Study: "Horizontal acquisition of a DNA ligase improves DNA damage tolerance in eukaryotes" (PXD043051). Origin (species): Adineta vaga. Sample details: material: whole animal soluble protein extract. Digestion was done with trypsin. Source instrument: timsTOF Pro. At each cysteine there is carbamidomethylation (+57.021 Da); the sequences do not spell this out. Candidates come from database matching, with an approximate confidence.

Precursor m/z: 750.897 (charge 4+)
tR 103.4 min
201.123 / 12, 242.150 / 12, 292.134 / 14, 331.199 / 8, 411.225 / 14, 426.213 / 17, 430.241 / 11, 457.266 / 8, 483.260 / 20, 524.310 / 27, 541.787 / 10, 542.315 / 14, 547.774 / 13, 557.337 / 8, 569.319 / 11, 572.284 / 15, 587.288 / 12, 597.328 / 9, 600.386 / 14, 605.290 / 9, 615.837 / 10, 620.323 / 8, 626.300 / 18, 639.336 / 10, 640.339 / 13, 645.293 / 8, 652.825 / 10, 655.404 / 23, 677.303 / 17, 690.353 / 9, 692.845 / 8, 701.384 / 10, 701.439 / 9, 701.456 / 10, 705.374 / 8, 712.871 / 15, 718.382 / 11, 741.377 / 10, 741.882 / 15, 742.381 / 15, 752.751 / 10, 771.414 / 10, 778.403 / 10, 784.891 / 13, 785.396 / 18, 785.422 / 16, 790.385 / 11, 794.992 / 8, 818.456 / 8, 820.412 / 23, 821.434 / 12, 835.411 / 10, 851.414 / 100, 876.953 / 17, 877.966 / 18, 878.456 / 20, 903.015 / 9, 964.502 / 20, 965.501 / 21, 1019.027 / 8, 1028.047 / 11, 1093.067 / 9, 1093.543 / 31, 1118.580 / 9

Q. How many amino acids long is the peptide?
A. The peptide is 27 residues long.

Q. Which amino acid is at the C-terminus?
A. Arginine [R].

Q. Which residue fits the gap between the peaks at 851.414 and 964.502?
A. A residue mass of 113.084, that of leucine or isoleucine (L/I), matches the observed gap of 113.088.

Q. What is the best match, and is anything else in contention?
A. {"DLVTLLYETSLLASGFALELPQQHADR": "confident, 99%"}

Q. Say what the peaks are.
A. 201.123 (a2) | 411.225 (b4-H2O) | 426.213 (y7++) | 524.310 (b5-H2O) | 542.315 (b5) | 626.300 (y5) | 639.336 (y11++) | 655.404 (b6) | 677.303 (PQQHAD internal) | 712.871 (y12++) | 741.377 (y13++) | 741.882 (y13++ 13C) | 742.381 (y13++ 13C2) | 784.891 (y14++) | 785.396 (y14++ 13C) | 818.456 (b7) | 820.412 (y15++) | 851.414 (y7) | 876.953 (y16++) | 964.502 (y8) | 965.501 (y8 13C) | 1019.027 (y19-NH3++) | 1093.543 (y9)